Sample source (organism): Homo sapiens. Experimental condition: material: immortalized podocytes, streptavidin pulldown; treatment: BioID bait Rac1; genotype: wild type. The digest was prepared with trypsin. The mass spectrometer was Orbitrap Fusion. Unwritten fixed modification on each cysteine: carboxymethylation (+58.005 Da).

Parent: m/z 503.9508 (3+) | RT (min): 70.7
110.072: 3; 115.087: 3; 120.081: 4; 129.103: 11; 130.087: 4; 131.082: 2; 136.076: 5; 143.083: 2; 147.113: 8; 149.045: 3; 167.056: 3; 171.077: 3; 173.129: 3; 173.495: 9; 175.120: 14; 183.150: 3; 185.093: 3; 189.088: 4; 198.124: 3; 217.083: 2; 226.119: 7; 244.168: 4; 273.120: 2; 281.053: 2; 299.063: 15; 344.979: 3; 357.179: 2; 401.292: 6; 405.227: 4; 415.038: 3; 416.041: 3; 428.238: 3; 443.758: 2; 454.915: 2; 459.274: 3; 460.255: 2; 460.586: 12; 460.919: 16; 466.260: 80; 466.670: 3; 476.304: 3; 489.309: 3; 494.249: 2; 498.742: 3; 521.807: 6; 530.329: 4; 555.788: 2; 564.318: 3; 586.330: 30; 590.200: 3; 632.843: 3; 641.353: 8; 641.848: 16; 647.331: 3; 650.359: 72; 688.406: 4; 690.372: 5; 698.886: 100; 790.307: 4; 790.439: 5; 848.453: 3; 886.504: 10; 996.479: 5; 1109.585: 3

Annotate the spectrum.
175.120 [y1+ +R] | 401.292 [y3+ +LL] | 530.329 [y4+ +E] | 688.406 [y6+ +SA] | 886.504 [y8+ +PT] | 443.758 [y8++] | 521.807 [y9++ +R] | 586.330 [y10++ +E] | 650.359 [y11++ +Q] | 698.886 [y12++ +P] | 466.260 [y12+++] | 641.353 [y11-H2O++] | 641.848 [y11-NH3++] | 690.372 [y12-NH3++] | 183.150 [a2+] | 171.077 [int TS-H2O] | 189.088 [int TS] | 198.124 [int PQ-CO] | 226.119 [int PQ] | 357.179 [int PTSA]

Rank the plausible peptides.
- IPQERPTSAELLR (near certain)